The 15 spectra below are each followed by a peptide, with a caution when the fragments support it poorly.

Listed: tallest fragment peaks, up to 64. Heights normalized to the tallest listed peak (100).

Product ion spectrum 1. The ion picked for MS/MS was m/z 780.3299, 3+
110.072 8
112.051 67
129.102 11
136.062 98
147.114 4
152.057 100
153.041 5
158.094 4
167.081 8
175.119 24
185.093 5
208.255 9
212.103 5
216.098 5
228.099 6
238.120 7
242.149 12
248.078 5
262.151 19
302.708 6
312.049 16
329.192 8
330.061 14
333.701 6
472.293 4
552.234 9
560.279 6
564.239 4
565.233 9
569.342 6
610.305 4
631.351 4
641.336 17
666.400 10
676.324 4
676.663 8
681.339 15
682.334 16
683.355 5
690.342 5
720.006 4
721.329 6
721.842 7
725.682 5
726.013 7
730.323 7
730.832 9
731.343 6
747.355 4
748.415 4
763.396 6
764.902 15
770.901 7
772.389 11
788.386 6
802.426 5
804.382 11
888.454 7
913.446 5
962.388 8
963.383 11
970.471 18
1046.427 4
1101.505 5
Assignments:
| m/z | ion |
|---|---|
| 158.094 | y1-NH3+ |
| 175.119 | y1+ |
| 228.099 | b3-H2O+ |
| 329.192 | y3+ |
| 641.336 | y6+ |
| 730.323 | y16-H2O++ |
| 913.446 | y10+ |
| 970.471 | y11+ |
Candidate: SSASS[+79.9663]PAPPM[+15.9949]GM[+15.9949]GVGGGSAPNTPGR, very low or S[+79.9663]SASSPAPPM[+15.9949]GM[+15.9949]GVGGGSAPNTPGR, very low or SSAS[+79.9663]SPAPPM[+15.9949]GM[+15.9949]GVGGGSAPNTPGR, very low or SS[+79.9663]ASSPAPPM[+15.9949]GM[+15.9949]GVGGGSAPNTPGR, very low
The doubt is over which residue is modified.

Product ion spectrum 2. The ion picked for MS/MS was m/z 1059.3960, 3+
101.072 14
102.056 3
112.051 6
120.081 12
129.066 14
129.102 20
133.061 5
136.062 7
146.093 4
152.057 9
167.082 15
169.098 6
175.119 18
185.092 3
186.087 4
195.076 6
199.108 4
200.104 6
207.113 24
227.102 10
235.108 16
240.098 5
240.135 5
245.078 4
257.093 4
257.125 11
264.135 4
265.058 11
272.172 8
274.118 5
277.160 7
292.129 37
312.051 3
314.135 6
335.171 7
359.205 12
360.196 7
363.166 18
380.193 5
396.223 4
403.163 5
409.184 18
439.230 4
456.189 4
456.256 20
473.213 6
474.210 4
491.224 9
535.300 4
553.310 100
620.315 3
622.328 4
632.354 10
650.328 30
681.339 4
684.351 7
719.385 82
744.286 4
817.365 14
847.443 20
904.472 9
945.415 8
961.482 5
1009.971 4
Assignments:
| m/z | ion |
|---|---|
| 101.072 | imm(Q) |
| 102.056 | imm(E) |
| 120.081 | imm(F) |
| 129.066 | internal GA |
| 167.082 | internal PS-H2O |
| 169.098 | internal AP |
| 175.119 | y1+ |
| 185.092 | internal PS |
| 186.087 | internal QG |
| 199.108 | internal PE-CO |
| 200.104 | internal AQ |
| 207.113 | a2+ |
| 227.102 | internal PE |
| 235.108 | b2+ |
| 245.078 | internal ED |
| 257.125 | internal GAQ |
| 264.135 | a3+ |
| 265.058 | internal PS[+79.9663] |
| 274.118 | b3-H2O+ |
| 277.160 | y5++ |
| 292.129 | b3+ |
| 335.171 | a4+ |
| 359.205 | y3+ |
| 360.196 | y7-H3PO4++ |
| 363.166 | b4+ |
| 409.184 | y7++ |
| 439.230 | y4-NH3+ |
| 456.256 | y4+ |
| 473.213 | y9++ |
| 491.224 | b5+ |
| 535.300 | y5-H2O+ |
| 553.310 | y5+ |
| 622.328 | y6-H3PO4+ |
| 719.385 | y7-H3PO4+ |
| 817.365 | y7+ |
| 847.443 | y9-H3PO4+ |
| 945.415 | y9+ |
Candidate: SFGAQPES[+79.9663]WEDDNNSDDEQGAPS[+79.9663]PPPSR, low or SFGAQPESWEDDNNS[+79.9663]DDEQGAPS[+79.9663]PPPSR, very low
The doubt is over which residue is modified.

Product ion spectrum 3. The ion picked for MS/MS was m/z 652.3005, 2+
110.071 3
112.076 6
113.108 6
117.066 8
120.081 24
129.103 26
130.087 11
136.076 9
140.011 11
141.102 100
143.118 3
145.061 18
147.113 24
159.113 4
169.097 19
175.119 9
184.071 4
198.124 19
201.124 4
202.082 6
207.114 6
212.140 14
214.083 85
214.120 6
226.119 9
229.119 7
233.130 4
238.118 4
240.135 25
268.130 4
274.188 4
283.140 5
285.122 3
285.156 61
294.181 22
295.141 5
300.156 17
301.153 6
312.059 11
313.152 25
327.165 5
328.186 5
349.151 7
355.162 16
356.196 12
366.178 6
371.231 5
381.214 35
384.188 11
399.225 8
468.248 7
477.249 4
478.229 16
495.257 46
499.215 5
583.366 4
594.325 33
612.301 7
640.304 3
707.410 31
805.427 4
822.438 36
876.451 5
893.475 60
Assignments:
| m/z | ion |
|---|---|
| 117.066 | a2+ |
| 120.081 | imm(F) |
| 129.103 | y1-H2O+ |
| 130.087 | y1-NH3+ |
| 145.061 | b2+ |
| 147.113 | y1+ |
| 184.071 | internal NS-H2O |
| 201.124 | internal DL-CO |
| 202.082 | internal NS |
| 214.083 | b3-H3PO4+ |
| 214.120 | internal VN |
| 229.119 | internal DL |
| 283.140 | internal VNS-H2O |
| 294.181 | y2+ |
| 300.156 | internal ADL |
| 301.153 | internal VNS |
| 312.059 | b3+ |
| 313.152 | b4-H3PO4+ |
| 328.186 | internal DLV |
| 349.151 | internal NSF |
| 381.214 | y3+ |
| 384.188 | b5-H3PO4+ |
| 399.225 | internal VADL |
| 477.249 | y4-H2O+ |
| 478.229 | y4-NH3+ |
| 495.257 | y4+ |
| 499.215 | b6-H3PO4+ |
| 594.325 | y5+ |
| 612.301 | b7-H3PO4+ |
| 707.410 | y6+ |
| 822.438 | y7+ |
| 876.451 | y8-NH3+ |
| 893.475 | y8+ |
Candidate: SGS[+79.9663]VADLVNSFK, very high

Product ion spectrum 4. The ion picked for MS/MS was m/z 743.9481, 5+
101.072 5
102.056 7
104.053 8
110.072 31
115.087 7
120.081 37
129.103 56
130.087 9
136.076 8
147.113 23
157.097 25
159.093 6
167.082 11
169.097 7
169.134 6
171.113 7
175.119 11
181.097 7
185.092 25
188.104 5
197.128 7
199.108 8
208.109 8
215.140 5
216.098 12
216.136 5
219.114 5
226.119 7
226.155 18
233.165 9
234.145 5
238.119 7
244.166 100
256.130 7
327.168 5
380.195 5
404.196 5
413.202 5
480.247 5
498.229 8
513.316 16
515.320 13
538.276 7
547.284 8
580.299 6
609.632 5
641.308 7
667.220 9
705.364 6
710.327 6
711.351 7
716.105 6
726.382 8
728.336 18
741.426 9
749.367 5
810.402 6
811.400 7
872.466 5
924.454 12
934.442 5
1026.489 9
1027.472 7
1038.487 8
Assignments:
| m/z | ion |
|---|---|
| 102.056 | imm(E) |
| 110.072 | imm(H) |
| 120.081 | imm(F) |
| 129.103 | y1-H2O+ |
| 130.087 | y1-NH3+ |
| 147.113 | y1+ |
| 226.155 | y2-H2O+ |
| 233.165 | a2+ |
| 238.119 | internal PSA-H2O |
| 244.166 | y2+ |
| 256.130 | internal PSA |
| 327.168 | internal PSAA |
| 404.196 | b7-H2O++ |
| 413.202 | b7++ |
| 498.229 | internal PERD |
| 641.308 | b5+ |
| 705.364 | y12-H3PO4++ |
| 710.327 | b6-H2O+ |
| 728.336 | b6+ |
| 810.402 | y7-H3PO4+ |
| 924.454 | b8+ |
| 934.442 | y16-H3PO4++ |
| 1038.487 | b9+ |
Candidate: IFEHNSPVNTPSPSAATEEISKNDLES[+79.9663]PERDPK, moderate or IFEHNSPVNTPS[+79.9663]PSAATEEISKNDLESPERDPK, very low or IFEHNSPVNT[+79.9663]PSPSAATEEISKNDLESPERDPK, very low
The doubt is over which residue is modified.

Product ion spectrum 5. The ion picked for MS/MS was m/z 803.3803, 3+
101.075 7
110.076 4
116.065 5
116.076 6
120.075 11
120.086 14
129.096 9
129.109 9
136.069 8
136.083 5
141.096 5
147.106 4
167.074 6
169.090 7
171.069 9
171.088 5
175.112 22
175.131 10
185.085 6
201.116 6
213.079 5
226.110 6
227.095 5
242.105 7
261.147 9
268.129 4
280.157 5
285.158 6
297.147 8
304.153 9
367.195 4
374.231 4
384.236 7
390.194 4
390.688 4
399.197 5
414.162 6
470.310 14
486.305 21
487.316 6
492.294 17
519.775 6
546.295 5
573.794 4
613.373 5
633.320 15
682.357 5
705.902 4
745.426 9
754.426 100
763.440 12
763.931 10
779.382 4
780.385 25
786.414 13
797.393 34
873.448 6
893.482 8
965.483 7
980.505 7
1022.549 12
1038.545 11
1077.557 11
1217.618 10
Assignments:
| m/z | ion |
|---|---|
| 384.236 | b3+ |
| 390.194 | b7-H2O++ |
| 390.688 | b7-NH3++ |
| 399.197 | b7++ |
| 414.162 | internal PSND |
| 546.295 | y4+ |
| 573.794 | b11-H2O++ |
| 633.320 | y5+ |
| 682.357 | b6+ |
| 779.382 | b7-H2O+ |
| 780.385 | y6+ |
| 797.393 | b7+ |
| 893.482 | y7+ |
| 965.483 | b9+ |
| 980.505 | y8+ |
| 1077.557 | y9+ |
| 1217.618 | y11-H3PO4+ |
Candidate: QRVPSNDPAQAS[+79.9663]PSLFSLEER, very high

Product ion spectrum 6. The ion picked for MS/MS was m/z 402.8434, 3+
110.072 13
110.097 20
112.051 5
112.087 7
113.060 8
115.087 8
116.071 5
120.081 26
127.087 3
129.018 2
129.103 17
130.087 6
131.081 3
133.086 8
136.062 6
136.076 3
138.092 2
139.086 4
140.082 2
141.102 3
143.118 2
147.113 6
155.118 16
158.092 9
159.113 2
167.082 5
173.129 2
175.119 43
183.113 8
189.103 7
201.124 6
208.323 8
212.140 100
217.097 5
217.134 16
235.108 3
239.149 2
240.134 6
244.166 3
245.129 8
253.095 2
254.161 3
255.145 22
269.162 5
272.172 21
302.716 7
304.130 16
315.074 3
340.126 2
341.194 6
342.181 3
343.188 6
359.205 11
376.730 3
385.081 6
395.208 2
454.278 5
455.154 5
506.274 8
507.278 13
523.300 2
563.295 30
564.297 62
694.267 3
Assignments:
| m/z | ion |
|---|---|
| 110.072 | imm(H) |
| 112.087 | imm(R-NH3) |
| 158.092 | y1-NH3+ |
| 175.119 | y1+ |
| 254.161 | y2-H2O+ |
| 255.145 | y2-NH3+ |
| 272.172 | y2+ |
| 340.126 | b3+ |
| 341.194 | y3-H2O+ |
| 342.181 | y3-NH3+ |
| 359.205 | y3+ |
| 454.278 | y4-H2O+ |
| 455.154 | b4+ |
Candidate: DSHDLS[+79.9663]LSPR, high

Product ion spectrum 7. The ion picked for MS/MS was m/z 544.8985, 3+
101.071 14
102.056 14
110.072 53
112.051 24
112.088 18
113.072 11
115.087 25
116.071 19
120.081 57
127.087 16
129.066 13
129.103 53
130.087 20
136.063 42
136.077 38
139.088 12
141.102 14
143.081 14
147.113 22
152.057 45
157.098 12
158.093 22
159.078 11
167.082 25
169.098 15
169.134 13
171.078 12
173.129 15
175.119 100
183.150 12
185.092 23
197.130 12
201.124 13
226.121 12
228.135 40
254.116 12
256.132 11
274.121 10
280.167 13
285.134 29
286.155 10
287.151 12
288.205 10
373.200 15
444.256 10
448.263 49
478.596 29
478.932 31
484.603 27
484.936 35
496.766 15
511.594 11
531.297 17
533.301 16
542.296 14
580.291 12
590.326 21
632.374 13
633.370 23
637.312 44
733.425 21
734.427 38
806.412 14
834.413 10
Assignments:
| m/z | ion |
|---|---|
| 101.071 | imm(Q) |
| 110.072 | imm(H) |
| 112.088 | imm(R-NH3) |
| 120.081 | imm(F) |
| 136.077 | imm(Y) |
| 158.093 | y1-NH3+ |
| 175.119 | y1+ |
| 285.134 | b2+ |
| 286.155 | y2-NH3+ |
| 580.291 | y4+ |
| 637.312 | y5+ |
Candidate: HFSQTS[+79.9663]DLGNYQR, very low or HFSQT[+79.9663]SDLGNYQR, very low or HFS[+79.9663]QTSDLGNYQR, very low
The doubt is over which residue is modified.

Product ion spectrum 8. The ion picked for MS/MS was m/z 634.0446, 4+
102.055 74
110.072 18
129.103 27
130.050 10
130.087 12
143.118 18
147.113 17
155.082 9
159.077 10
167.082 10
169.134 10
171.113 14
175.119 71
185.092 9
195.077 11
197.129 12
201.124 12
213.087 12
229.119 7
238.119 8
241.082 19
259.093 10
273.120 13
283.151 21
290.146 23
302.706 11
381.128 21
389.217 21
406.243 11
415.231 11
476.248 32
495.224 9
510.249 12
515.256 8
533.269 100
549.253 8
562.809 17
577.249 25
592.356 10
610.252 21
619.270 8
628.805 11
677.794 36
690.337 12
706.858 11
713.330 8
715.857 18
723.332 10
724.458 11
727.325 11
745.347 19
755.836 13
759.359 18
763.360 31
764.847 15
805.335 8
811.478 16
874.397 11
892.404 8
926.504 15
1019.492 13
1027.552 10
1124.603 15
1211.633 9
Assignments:
| m/z | ion |
|---|---|
| 102.055 | imm(E) |
| 110.072 | imm(H) |
| 143.118 | internal GL-CO |
| 155.082 | internal PG |
| 159.077 | internal GT |
| 171.113 | internal GL |
| 175.119 | y1+ |
| 201.124 | a2+ |
| 229.119 | b2+ |
| 241.082 | internal EE-H2O |
| 259.093 | internal EE |
| 273.120 | y2-NH3+ |
| 290.146 | y2+ |
| 389.217 | y3+ |
| 476.248 | y4+ |
| 495.224 | b4+ |
| 510.249 | b9-H3PO4++ |
| 515.256 | y5-H2O+ |
| 533.269 | y5+ |
| 610.252 | b5+ |
| 677.794 | b12-H2O++ |
| 715.857 | b14-H3PO4++ |
| 723.332 | b6+ |
| 727.325 | b13-H2O++ |
| 745.347 | y7-H2O+ |
| 755.836 | b14-H2O++ |
| 763.360 | y7+ |
| 764.847 | b14++ |
| 874.397 | y8-H2O+ |
| 892.404 | y8+ |
| 1019.492 | b9-H3PO4+ |
Candidate: IDEHDIARS[+79.9663]PGTVGLEETGSVDR, high or IDEHDIARSPGT[+79.9663]VGLEETGSVDR, very low
The doubt is over which residue is modified.

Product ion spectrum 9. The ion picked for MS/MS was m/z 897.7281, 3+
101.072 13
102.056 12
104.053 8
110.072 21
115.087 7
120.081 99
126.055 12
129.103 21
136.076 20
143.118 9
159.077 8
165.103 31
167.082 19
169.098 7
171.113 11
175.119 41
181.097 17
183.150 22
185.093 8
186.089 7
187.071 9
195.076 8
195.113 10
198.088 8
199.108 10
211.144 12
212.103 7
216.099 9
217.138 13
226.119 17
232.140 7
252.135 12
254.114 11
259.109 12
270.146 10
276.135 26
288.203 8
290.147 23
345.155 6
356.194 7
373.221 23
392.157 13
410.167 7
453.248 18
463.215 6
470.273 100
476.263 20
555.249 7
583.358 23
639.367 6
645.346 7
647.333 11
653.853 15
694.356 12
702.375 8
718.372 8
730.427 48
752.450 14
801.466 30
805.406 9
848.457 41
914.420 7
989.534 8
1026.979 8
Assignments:
| m/z | ion |
|---|---|
| 101.072 | imm(Q) |
| 102.056 | imm(E) |
| 120.081 | imm(F) |
| 159.077 | internal SA |
| 171.113 | internal PT-CO |
| 175.119 | y1+ |
| 181.097 | internal PT-H2O |
| 183.150 | internal LP-CO |
| 186.089 | internal GQ |
| 195.113 | internal PP |
| 198.088 | internal QS-H2O |
| 199.108 | internal PT |
| 211.144 | internal LP |
| 216.099 | internal QS |
| 259.109 | b2-NH3+ |
| 276.135 | b2+ |
| 345.155 | b3-H2O+ |
| 356.194 | y3-NH3+ |
| 373.221 | y3+ |
| 453.248 | y4-NH3+ |
| 470.273 | y4+ |
| 583.358 | y5+ |
| 730.427 | y6+ |
| 801.466 | y7+ |
Candidate: FQSAGQS[+79.9663]KASDDDDDELAFLPPTR isolated at M+1, high

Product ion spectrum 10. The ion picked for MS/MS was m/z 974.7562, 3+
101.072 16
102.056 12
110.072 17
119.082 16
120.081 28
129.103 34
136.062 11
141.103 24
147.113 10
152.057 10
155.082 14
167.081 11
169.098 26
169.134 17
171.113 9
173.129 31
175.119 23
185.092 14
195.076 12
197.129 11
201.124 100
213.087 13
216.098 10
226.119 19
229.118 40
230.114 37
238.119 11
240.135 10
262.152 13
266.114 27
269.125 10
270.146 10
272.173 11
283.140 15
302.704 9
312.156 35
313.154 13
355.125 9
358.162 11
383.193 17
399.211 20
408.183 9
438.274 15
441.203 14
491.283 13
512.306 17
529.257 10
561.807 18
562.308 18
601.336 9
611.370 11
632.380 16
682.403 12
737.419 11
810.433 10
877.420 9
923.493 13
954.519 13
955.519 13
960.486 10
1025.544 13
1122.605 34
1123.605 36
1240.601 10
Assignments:
| m/z | ion |
|---|---|
| 101.072 | imm(Q) |
| 102.056 | imm(E) |
| 120.081 | imm(F) |
| 129.103 | y1-H2O+ |
| 147.113 | y1+ |
| 201.124 | a2+ |
| 229.118 | b2+ |
| 312.156 | internal PVD |
| 358.162 | b3+ |
| 383.193 | internal APVD |
| 441.203 | b4-H2O+ |
| 491.283 | y4+ |
| 737.419 | y6+ |
| 877.420 | y16++ |
| 923.493 | y8+ |
| 1240.601 | y11+ |
Candidate: DLETAS[+79.9663]AQDSAPVDAMDTTADFVSEKK, low or DLETASAQDS[+79.9663]APVDAMDTTADFVSEKK, very low or DLET[+79.9663]ASAQDSAPVDAMDTTADFVSEKK, very low
The doubt is over which residue is modified.

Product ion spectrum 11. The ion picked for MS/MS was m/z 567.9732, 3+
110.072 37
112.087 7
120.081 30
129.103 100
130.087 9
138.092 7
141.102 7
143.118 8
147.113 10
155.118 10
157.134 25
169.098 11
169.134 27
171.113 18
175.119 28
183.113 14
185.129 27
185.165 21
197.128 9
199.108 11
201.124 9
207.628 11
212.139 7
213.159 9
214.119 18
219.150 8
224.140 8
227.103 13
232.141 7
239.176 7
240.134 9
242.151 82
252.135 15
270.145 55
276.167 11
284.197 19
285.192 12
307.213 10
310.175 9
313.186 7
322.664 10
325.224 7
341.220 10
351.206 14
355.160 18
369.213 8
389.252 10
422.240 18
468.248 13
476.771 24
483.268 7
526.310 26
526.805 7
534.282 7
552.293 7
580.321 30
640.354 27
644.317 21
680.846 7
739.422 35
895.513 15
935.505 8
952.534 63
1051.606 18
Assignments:
| m/z | ion |
|---|---|
| 110.072 | imm(H) |
| 112.087 | imm(R-NH3) |
| 175.119 | y1+ |
| 214.119 | internal VGG |
| 270.145 | b3-H3PO4+ |
| 276.167 | y2+ |
| 284.197 | internal IVA |
| 313.186 | internal VVN |
| 341.220 | internal ALVG |
| 369.213 | b4-H3PO4+ |
| 389.252 | y3+ |
| 476.771 | y9++ |
| 526.310 | y4+ |
| 640.354 | y5+ |
| 739.422 | y6+ |
| 895.513 | y8+ |
| 935.505 | y9-NH3+ |
| 952.534 | y9+ |
| 1051.606 | y10+ |
Candidate: SS[+79.9663]IVALVGGVVNHLTR, moderate or S[+79.9663]SIVALVGGVVNHLTR, very low
The doubt is over which residue is modified.

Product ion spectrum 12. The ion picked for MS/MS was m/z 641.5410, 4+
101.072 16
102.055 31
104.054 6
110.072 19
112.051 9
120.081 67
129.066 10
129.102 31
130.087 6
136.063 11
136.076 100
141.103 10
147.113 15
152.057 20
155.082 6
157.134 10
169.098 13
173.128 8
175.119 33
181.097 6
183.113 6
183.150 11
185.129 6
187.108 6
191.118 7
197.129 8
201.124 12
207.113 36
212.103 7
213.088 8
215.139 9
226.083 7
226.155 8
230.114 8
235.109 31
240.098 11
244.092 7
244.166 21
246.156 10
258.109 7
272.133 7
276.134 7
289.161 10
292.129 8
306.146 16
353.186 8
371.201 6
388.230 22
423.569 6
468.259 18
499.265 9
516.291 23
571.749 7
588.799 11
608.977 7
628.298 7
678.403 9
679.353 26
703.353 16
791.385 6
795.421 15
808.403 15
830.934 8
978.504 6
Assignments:
| m/z | ion |
|---|---|
| 101.072 | imm(Q) |
| 102.055 | imm(E) |
| 110.072 | imm(H) |
| 136.076 | imm(Y) |
| 141.103 | a2+ |
| 169.098 | b2+ |
| 175.119 | y1+ |
| 272.133 | y2-NH3+ |
| 289.161 | y2+ |
| 371.201 | y3-NH3+ |
| 388.230 | y3+ |
| 499.265 | y4-NH3+ |
| 516.291 | y4+ |
| 571.749 | b10++ |
| 628.298 | b11++ |
| 679.353 | y5+ |
| 808.403 | y6+ |
Candidate: APS[+79.9663]LGELHQELENEQEYQVNR, high

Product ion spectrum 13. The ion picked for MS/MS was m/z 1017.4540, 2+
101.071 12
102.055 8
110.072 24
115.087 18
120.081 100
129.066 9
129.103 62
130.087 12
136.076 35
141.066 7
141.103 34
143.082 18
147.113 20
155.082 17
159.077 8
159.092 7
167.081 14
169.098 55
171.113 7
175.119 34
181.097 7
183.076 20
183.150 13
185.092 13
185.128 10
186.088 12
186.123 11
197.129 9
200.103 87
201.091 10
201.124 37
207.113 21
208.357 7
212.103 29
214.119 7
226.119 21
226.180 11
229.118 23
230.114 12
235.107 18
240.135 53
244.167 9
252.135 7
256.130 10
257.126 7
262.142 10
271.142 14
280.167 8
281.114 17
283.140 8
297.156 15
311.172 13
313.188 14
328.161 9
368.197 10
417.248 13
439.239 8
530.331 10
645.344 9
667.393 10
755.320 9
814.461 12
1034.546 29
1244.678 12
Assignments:
| m/z | ion |
|---|---|
| 102.055 | imm(E) |
| 110.072 | imm(H) |
| 120.081 | imm(F) |
| 136.076 | imm(Y) |
| 175.119 | y1+ |
| 207.113 | a2+ |
| 235.107 | b2+ |
| 417.248 | y3+ |
| 530.331 | y4+ |
| 667.393 | y5+ |
| 814.461 | y6+ |
| 1034.546 | y8+ |
| 1244.678 | y10+ |
Candidate: YAEGSDS[+79.9663]PIGYFHLLER, moderate or YAEGS[+79.9663]DSPIGYFHLLER, very low
The doubt is over which residue is modified.

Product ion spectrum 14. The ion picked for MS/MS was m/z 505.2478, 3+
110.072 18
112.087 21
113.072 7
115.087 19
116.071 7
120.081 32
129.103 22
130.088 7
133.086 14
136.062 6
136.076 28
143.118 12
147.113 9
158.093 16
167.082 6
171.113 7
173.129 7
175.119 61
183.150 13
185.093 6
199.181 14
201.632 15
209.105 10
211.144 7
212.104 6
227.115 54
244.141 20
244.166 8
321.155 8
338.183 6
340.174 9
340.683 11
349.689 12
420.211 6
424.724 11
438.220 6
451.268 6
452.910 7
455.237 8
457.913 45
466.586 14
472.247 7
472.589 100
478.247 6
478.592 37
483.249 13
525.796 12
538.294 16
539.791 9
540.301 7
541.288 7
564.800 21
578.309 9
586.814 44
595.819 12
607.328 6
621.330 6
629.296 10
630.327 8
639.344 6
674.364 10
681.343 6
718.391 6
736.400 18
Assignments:
| m/z | ion |
|---|---|
| 112.087 | imm(R-NH3) |
| 136.076 | imm(Y) |
| 158.093 | y1-NH3+ |
| 175.119 | y1+ |
| 212.104 | internal PN |
| 227.115 | b2-NH3+ |
| 244.141 | b2+ |
| 321.155 | y2-NH3+ |
| 338.183 | y2+ |
| 340.683 | b6-H3PO4++ |
| 451.268 | y3+ |
| 455.237 | b4+ |
| 472.589 | parent-H3PO4+++ |
| 483.249 | b9-H3PO4++ |
| 538.294 | y4+ |
| 539.791 | b10-H3PO4++ |
| 586.814 | y10-H3PO4++ |
| 639.344 | y5+ |
| 718.391 | y6-H2O+ |
| 736.400 | y6+ |
Candidate: SRPNS[+79.9663]RPTSIYR, high

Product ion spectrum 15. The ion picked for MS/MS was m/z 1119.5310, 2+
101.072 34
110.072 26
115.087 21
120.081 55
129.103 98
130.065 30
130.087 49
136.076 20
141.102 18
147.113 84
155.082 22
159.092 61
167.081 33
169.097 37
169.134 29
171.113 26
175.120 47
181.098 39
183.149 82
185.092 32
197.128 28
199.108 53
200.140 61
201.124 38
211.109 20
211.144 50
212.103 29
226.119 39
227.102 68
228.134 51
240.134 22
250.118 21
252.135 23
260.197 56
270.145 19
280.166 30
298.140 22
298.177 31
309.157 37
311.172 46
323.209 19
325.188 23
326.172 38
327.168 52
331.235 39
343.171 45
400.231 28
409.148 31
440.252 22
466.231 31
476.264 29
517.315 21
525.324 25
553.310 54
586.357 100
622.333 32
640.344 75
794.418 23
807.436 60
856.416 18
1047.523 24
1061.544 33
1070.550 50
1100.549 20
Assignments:
| m/z | ion |
|---|---|
| 120.081 | imm(F) |
| 129.103 | y1-H2O+ |
| 130.087 | y1-NH3+ |
| 147.113 | y1+ |
| 159.092 | imm(W) |
| 252.135 | internal PGP |
| 260.197 | y2+ |
| 280.166 | internal PIS-H2O |
| 298.177 | internal PIS |
| 331.235 | y3+ |
| 343.171 | b3+ |
| 517.315 | y4+ |
| 553.310 | b5+ |
| 622.333 | b6-H2O+ |
| 640.344 | b6+ |
| 794.418 | b8+ |
| 1047.523 | b11-H3PO4+ |
| 1070.550 | parent-H3PO4++ |
Candidate: RGEPISPGPSS[+79.9663]APSSFSWAIK, low or RGEPISPGPSSAPSS[+79.9663]FSWAIK, very low or RGEPISPGPSSAPS[+79.9663]SFSWAIK, very low or RGEPISPGPS[+79.9663]SAPSSFSWAIK, very low
The doubt is over which residue is modified.

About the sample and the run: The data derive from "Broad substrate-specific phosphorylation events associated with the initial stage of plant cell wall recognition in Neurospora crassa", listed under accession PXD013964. Sampled organism(s): Neurospora crassa. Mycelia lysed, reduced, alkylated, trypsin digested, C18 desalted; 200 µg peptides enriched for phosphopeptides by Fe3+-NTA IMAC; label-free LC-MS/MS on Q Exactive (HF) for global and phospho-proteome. Cleaved with trypsin.